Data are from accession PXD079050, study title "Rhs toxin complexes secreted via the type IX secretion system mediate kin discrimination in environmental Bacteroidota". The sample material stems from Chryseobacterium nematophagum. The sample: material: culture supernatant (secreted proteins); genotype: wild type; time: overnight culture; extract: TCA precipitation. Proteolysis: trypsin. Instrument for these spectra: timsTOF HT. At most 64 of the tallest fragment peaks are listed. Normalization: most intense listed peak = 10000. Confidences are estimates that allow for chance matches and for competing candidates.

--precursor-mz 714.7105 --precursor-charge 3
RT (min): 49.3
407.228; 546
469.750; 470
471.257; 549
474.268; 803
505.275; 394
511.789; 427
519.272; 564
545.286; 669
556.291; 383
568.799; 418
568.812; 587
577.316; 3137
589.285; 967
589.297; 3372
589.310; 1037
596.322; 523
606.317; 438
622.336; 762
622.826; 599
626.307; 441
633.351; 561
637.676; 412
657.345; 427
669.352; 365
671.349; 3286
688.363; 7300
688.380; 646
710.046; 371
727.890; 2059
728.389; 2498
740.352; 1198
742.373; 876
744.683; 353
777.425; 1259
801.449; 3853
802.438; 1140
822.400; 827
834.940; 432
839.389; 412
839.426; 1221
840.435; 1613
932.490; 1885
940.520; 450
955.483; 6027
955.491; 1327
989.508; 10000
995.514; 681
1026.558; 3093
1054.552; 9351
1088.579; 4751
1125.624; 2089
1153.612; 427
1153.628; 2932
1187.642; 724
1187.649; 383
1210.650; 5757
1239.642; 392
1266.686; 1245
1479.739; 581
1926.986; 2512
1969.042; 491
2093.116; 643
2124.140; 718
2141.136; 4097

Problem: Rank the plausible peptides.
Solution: {"SKPKDDAVNVVGMLVDEAVR": "confident"}

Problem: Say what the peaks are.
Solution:
y4 474.268
b10-17^2+ 519.272
b11-17^2+ 568.799
b11^2+ 577.316
y5 589.297
b6 671.349
y6 688.363
b14^2+ 727.890
b14^2+ isotope 728.389
b7 742.373
b15^2+ 777.425
y7 801.449
b16^2+ 834.940
y8 932.490
b9 955.483
y18-17^2+ 955.491
y9 989.508
a10 1026.558
b10 1054.552
y10 1088.579
a11 1125.624
b11 1153.628
y11 1187.642
b12 1210.650
y18 1926.986

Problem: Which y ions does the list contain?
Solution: y4, y5, y6, y7, y8, y9, y10, y11 and y18.

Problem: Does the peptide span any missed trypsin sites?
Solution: Total missed: 1 (after K4).

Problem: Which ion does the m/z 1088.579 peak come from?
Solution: The annotation at m/z 1088.579 is y10, which stands for the last 10 residues (VGMLVDEAVR), charge 1+.